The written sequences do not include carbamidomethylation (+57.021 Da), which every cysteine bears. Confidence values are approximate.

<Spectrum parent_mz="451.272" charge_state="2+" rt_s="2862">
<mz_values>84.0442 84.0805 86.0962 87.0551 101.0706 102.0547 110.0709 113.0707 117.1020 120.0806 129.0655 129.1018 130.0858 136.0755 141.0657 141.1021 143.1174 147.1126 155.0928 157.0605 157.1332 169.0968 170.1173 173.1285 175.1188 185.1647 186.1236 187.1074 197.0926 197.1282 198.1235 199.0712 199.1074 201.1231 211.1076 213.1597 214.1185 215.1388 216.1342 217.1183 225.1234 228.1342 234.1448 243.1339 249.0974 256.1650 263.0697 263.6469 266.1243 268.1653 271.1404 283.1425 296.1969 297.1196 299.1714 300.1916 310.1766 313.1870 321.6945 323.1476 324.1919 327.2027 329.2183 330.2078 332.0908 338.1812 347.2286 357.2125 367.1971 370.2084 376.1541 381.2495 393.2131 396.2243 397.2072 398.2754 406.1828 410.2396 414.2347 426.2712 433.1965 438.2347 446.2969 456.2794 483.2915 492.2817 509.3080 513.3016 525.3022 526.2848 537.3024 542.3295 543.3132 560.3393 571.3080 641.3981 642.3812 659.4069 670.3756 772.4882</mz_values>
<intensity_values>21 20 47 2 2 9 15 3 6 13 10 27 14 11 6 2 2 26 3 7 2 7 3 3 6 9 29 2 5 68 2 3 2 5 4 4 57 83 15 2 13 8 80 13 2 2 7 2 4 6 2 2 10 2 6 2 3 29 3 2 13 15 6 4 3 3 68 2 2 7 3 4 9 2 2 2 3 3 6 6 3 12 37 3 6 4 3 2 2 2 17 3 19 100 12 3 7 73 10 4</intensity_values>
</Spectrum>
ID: ELVNVLSK
Conf.: very high, 99%
Modifications: none
Share of listed intensity explained: 73%
Cleavages seen: 7 of 7
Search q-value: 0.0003
From protein: 3'-5' exonuclease domain-containing protein (KIW84_075412, A0A9D4VTM3)
Protein positions: 152-159
Taxon: Pisum sativum
Precursor neutral mass: 900.529 Da
Assigned peaks: 84.0442 = E-H2O immonium; 84.0805 = K-NH3 immonium; 86.0962 = L/I immonium; 87.0551 = N immonium; 102.0547 = a_1; 129.1018 = y_1-H2O; 130.0858 = y_1-NH3; 147.1126 = y_1; 173.1285 = LS-CO internal; 185.1647 = LV-CO internal; 186.1236 = VN-CO internal; 201.1231 = LS internal; 213.1597 = LV internal; 214.1185 = VN internal; 215.1388 = a_2; 216.1342 = y_2-H2O; 217.1183 = y_2-NH3; 225.1234 = b_2-H2O; 234.1448 = y_2; 243.1339 = b_2; 300.1916 = VLS internal; 313.1870 = VNV internal; 321.6945 = y_6-NH3^2+; 324.1919 = b_3-H2O; 327.2027 = LVN internal; 329.2183 = y_3-H2O; 330.2078 = y_6^2+; 347.2286 = y_3; 414.2347 = NVLS internal; 426.2712 = LVNV internal; 438.2347 = b_4-H2O; 446.2969 = y_4; 537.3024 = b_5-H2O; 542.3295 = y_5-H2O; 543.3132 = y_5-NH3; 560.3393 = y_5; 641.3981 = y_6-H2O; 642.3812 = y_6-NH3; 659.4069 = y_6; 772.4882 = y_7

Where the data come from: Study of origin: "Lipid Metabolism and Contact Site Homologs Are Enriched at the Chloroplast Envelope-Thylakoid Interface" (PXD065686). Derived from Lathyrus oleraceus. Sample details: material: chloroplast membrane fraction; extract: sucrose gradient membrane fraction, in-gel tryptic digest. enzyme=trypsin. These spectra were measured on Orbitrap Eclipse.